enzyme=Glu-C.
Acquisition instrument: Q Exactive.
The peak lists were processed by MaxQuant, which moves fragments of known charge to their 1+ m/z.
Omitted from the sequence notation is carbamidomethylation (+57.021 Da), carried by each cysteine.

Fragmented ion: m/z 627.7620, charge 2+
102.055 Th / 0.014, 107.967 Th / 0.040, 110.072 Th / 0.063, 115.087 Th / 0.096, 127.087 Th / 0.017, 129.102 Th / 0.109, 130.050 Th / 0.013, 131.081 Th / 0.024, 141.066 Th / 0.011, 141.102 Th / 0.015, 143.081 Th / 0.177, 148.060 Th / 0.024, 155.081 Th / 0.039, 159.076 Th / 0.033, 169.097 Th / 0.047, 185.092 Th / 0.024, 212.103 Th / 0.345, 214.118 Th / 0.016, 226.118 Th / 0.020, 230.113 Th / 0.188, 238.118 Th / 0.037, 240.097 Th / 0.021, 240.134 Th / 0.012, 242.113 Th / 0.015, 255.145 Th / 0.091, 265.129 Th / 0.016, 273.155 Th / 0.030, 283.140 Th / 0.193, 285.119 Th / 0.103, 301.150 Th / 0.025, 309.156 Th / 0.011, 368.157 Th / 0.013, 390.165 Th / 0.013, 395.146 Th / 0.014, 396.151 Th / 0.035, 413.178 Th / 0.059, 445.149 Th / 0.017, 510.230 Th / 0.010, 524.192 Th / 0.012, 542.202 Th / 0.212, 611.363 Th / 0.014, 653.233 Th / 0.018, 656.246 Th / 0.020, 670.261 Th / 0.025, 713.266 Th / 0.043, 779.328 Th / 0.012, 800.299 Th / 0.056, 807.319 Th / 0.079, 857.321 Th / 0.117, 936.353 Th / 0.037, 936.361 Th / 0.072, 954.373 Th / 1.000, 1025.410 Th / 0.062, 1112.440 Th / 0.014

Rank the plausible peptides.
AASAPGSGNPCHE
Reliability: 0.99
Competing matches: n/a

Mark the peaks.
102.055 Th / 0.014 immonium E, 107.967 Th / 0.040 none, 110.072 Th / 0.063 immonium H, 115.087 Th / 0.096 a2, 127.087 Th / 0.017 int PG-CO, 129.102 Th / 0.109 none, 130.050 Th / 0.013 y1-H2O, 131.081 Th / 0.024 int AS-CO, 141.066 Th / 0.011 int AS-H2O, 141.102 Th / 0.015 int AP-CO, 143.081 Th / 0.177 b2, 148.060 Th / 0.024 y1, 155.081 Th / 0.039 int PG, 159.076 Th / 0.033 int AS, 169.097 Th / 0.047 int AP, 185.092 Th / 0.024 none, 212.103 Th / 0.345 b3-H2O, 214.118 Th / 0.016 none, 226.118 Th / 0.020 int APG, 230.113 Th / 0.188 b3, 238.118 Th / 0.037 none, 240.097 Th / 0.021 none, 240.134 Th / 0.012 none, 242.113 Th / 0.015 int PGS, 255.145 Th / 0.091 none, 265.129 Th / 0.016 none, 273.155 Th / 0.030 a4, 283.140 Th / 0.193 b4-H2O, 285.119 Th / 0.103 y2, 301.150 Th / 0.025 b4, 309.156 Th / 0.011 none, 368.157 Th / 0.013 none, 390.165 Th / 0.013 none, 395.146 Th / 0.014 none, 396.151 Th / 0.035 none, 413.178 Th / 0.059 int PGSGN, 445.149 Th / 0.017 y3, 510.230 Th / 0.010 int PGSGNP, 524.192 Th / 0.012 y4-H2O, 542.202 Th / 0.212 y4, 611.363 Th / 0.014 none, 653.233 Th / 0.018 none, 656.246 Th / 0.020 y5, 670.261 Th / 0.025 none, 713.266 Th / 0.043 y6, 779.328 Th / 0.012 none, 800.299 Th / 0.056 y7, 807.319 Th / 0.079 none, 857.321 Th / 0.117 y8, 936.353 Th / 0.037 none, 936.361 Th / 0.072 y9-H2O, 954.373 Th / 1.000 y9, 1025.410 Th / 0.062 y10, 1112.440 Th / 0.014 y11

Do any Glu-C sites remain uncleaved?
No missed cleavages.